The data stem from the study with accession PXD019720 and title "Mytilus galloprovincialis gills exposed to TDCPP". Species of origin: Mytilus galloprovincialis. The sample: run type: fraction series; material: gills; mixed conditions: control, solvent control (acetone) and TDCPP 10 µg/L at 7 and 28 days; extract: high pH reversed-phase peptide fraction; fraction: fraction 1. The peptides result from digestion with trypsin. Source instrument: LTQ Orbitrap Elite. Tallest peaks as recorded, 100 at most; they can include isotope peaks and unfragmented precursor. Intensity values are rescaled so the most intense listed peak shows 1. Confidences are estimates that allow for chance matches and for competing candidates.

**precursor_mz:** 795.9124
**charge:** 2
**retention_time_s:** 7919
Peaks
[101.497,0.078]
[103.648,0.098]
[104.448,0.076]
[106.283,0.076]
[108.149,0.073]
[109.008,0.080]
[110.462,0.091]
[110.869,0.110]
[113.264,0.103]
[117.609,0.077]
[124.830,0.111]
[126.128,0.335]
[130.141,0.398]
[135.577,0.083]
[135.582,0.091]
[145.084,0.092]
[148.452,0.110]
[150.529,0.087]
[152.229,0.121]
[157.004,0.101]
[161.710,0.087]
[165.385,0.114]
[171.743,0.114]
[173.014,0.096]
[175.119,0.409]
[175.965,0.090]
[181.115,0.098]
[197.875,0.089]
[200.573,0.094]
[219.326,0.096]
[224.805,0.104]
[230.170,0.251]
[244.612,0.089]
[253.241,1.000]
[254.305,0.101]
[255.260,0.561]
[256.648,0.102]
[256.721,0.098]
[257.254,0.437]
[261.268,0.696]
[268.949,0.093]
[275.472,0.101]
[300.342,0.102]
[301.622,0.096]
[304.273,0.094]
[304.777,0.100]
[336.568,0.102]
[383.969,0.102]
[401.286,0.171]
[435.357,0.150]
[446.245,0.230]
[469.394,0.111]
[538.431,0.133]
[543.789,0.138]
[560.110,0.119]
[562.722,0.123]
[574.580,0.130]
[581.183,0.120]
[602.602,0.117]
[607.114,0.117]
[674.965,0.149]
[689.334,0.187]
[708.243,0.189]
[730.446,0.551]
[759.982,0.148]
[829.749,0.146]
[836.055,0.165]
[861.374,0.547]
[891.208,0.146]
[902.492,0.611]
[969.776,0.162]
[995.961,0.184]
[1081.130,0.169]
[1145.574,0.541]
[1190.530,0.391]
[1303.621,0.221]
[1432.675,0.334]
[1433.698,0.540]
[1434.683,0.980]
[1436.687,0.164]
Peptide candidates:
* [TMT6plex]-TDQDGDLSELIR (firm, 99%)
Molecular formula: C63[13C]4H112N17[15N]O26 | Error: +0.2 ppm | Bonds covered: 6 of 11 | Protein match: Uncharacterized protein (MGAL_10B024005, A0A8B6BG88) | Position in protein: 66-77 | Protein's organism: Mytilus galloprovincialis | Precursor neutral mass: 1589.810 Da | Termini: one end was not made by the enzyme | Order not fixed by the main ion series: T1-D2, Q3-D4, G5-D6, L7-E9
Labelled peaks:
126.128: reporter ion
130.141: reporter ion
175.119: y1
230.170: tag ion
401.286: y3
446.245: b2
689.334: b4
730.446: y6
861.374: b6
902.492: y8
1145.574: y10
1190.530: b9
1303.621: b10